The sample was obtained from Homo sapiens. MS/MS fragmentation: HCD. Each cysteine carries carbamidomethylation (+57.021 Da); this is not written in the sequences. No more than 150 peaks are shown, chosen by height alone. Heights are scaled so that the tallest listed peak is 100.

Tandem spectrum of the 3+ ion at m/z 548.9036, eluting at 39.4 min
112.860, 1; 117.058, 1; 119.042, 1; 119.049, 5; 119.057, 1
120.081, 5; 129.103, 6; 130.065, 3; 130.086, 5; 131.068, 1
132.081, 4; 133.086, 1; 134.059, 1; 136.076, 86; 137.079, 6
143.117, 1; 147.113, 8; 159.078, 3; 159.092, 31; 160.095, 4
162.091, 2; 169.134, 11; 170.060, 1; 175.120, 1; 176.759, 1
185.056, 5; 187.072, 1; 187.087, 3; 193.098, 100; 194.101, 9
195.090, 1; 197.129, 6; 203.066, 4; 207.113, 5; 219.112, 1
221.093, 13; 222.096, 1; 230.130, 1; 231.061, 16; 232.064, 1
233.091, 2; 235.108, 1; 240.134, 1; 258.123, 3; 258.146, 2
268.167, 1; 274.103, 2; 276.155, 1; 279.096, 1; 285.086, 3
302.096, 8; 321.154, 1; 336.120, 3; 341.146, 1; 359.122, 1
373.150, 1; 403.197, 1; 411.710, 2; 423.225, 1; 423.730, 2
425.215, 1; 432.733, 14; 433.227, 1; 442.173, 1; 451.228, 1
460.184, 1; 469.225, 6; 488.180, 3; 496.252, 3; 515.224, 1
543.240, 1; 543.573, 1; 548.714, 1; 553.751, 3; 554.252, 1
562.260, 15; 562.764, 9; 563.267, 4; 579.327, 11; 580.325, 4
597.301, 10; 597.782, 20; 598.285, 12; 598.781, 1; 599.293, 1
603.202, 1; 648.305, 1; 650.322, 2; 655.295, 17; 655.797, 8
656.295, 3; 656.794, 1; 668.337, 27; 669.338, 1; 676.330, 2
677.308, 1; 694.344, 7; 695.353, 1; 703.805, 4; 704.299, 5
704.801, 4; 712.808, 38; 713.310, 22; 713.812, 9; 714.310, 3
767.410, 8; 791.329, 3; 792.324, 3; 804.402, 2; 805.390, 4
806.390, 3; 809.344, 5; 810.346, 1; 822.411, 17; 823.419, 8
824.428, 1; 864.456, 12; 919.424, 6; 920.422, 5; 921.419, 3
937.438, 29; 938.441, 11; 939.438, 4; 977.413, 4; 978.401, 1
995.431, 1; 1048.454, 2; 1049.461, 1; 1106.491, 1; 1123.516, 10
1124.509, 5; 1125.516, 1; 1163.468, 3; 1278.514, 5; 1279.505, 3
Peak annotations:
120.08 → immonium F
129.10 → y1-H2O
130.09 → y1-NH3
136.08 → immonium Y
137.08 → immonium Y isotope
147.11 → y1
159.08 → DA-CO internal
159.09 → immonium W
160.10 → immonium W isotope
187.07 → DA internal
193.10 → a2
194.10 → a2 isotope
203.07 → DD-CO internal
221.09 → b2
222.10 → b2 isotope
230.13 → AW-CO internal
231.06 → DD internal
232.06 → DD internal isotope
258.12 → AW internal
258.15 → y2-H2O
276.16 → y2
279.10 → YD internal
336.12 → b3
359.12 → DQD internal
373.15 → DAW internal
403.20 → y6-NH3 2+
411.71 → y6 2+
423.23 → y3
469.23 → y7 2+
488.18 → DDAW internal
515.22 → DQDR internal
553.75 → y8-NH3 2+
554.25 → y8-NH3 2+ isotope
562.26 → y8 2+
562.76 → y8 2+ isotope
563.27 → y8 2+ 2nd isotope
579.33 → y4
580.33 → y4 isotope
597.78 → y9 2+
598.29 → y9 2+ isotope
655.30 → y10 2+
655.80 → y10 2+ isotope
656.30 → y10 2+ 2nd isotope
656.79 → y10 2+ 3rd isotope
703.81 → y11-H2O 2+
704.30 → y11-NH3 2+
704.80 → y11-NH3 2+ isotope
712.81 → y11 2+
713.31 → y11 2+ isotope
713.81 → y11 2+ 2nd isotope
714.31 → y11 2+ 3rd isotope
804.40 → y6-H2O
805.39 → y6-NH3
806.39 → y6-NH3 isotope
822.41 → y6
823.42 → y6 isotope
824.43 → y6 2nd isotope
919.42 → y7-H2O
920.42 → y7-H2O isotope
921.42 → y7-H2O 2nd isotope
937.44 → y7
938.44 → y7 isotope
939.44 → y7 2nd isotope
1106.49 → y8-NH3
1123.52 → y8
Peptide call: GYDDAWDQDRFEK
Conf.: 99%
Could also be: nothing close
Precursor error: +2.3 ppm; Matched intensity: 75%; Organism: Homo sapiens
Further peaks fit a co-eluting peptide: FSPVATASYR (2+), giving y1 175.12, b2 235.11, y3 425.22, y4 496.25, y5 597.30, y6 668.34, y7 767.41, y8 864.46